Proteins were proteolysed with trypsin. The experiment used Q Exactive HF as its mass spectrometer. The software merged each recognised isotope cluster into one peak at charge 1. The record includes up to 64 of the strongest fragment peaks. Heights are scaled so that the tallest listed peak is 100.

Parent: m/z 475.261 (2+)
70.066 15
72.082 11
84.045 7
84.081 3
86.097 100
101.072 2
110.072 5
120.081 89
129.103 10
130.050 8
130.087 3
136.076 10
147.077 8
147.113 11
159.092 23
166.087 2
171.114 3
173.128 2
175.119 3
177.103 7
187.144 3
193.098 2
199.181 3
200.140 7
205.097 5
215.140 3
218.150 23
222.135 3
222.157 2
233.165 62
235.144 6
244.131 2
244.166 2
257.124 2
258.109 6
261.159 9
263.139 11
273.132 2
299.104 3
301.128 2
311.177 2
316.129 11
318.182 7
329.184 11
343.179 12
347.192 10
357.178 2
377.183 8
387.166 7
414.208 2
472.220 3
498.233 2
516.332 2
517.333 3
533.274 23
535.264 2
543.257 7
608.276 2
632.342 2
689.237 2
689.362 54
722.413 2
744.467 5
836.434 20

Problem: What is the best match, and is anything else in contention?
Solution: LFGVWEAK
Posterior probability: 99%
Also possible: none

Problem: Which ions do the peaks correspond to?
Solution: 147.11 y1; 218.15 y2; 347.19 y3; 533.27 y4; 632.34 y5; 689.36 y6; 836.43 y7; 261.16 b2; 318.18 b3; 129.10 y1-H2O; 130.09 y1-NH3; 200.14 y2-H2O; 329.18 y3-H2O; 233.17 a2; 177.10 internal FG-CO; 205.10 internal FG; 316.13 internal WE; 343.18 internal GVW; 387.17 internal WEA; 472.22 internal GVWE; 72.08 V immonium; 84.05 E-H2O immonium; 84.08 K-NH3 immonium; 86.10 L/I immonium; 120.08 F immonium; 159.09 W immonium